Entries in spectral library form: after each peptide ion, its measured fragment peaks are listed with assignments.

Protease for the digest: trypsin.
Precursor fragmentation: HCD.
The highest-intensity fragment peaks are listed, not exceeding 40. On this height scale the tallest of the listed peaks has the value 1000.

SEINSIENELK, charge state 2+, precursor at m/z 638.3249
147.113(266) [y1+]
164.645(250)
189.087(619) [a2+]
217.081(1000) [b2+]
260.196(325) [y2+]
330.167(256) [b3+]
341.180(233)
371.542(244)
632.322(348) [y5+]
832.437(437) [y7+]
946.489(674) [y8+]
947.481(339) [y8+ M+1]
1067.197(261)
Match probability: 0.99

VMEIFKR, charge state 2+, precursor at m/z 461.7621
100.148(113)
110.071(253)
120.081(464) [Imm-F]
129.102(365)
147.113(164)
150.150(115)
155.118(267)
175.119(276) [y1+]
203.121(353) [a2+]
234.795(120)
341.019(484)
359.028(1000)
429.090(293)
450.284(172) [y3+]
475.786(133)
563.368(145) [y4+]
692.413(326) [y5+]
823.449(264) [y6+]
824.430(135)
Match probability: 0.99

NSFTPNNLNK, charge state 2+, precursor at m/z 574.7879
120.081(851) [Imm-F]
129.066(127)
129.102(534) [y1-H2O+]
147.113(147) [y1+]
157.061(270)
161.091(70)
174.087(456) [a2+]
175.119(86)
184.071(91) [b2-H2O+]
185.055(71) [b2-NH3+]
186.124(91)
202.082(334) [b2+]
207.113(111)
212.102(94) [PN internal]
221.128(118) [FT-CO internal]
249.123(125) [FT internal]
253.092(185)
261.156(184) [y2+]
309.119(71)
326.144(308) [PNN internal]
331.140(177) [b3-H2O+]
332.123(107) [b3-NH3+]
349.149(255) [b3+]
350.193(156) [y6++]
359.206(79)
400.715(72) [y7++]
411.236(95)
439.230(125) [PNNL internal]
488.283(106) [y4+]
540.274(84)
554.259(98)
682.348(149) [y6-NH3+]
699.378(1000) [y6+]
756.384(75)
800.419(348) [y7+]
805.382(75)
905.436(69)
906.420(204)
947.497(163) [y8+]
1019.505(104)
Match probability: 0.99

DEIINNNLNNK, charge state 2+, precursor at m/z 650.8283
136.075(57)
136.087(59)
138.065(37)
147.113(64) [y1+]
164.081(52)
169.133(335)
175.118(271)
181.108(421)
184.072(45)
199.180(45)
209.103(651)
214.119(98)
217.081(172) [a2+]
217.136(195)
229.093(51)
245.077(359) [b2+]
248.113(93)
266.125(66)
275.172(110)
358.162(81) [b3+]
375.199(66) [y3+]
395.166(96)
438.234(151)
477.239(42)
488.281(142) [y4+]
530.232(46)
552.275(68)
602.328(50) [y5+]
642.800(192)
745.375(166)
815.328(59)
830.413(122) [y7+]
908.442(296) [b8-H2O+]
943.500(54) [y8+]
944.491(54) [y8+ M+1]
1037.489(113)
1094.509(1000)
1165.545(620)
1175.563(44)
1197.122(45)
Match probability: 0.99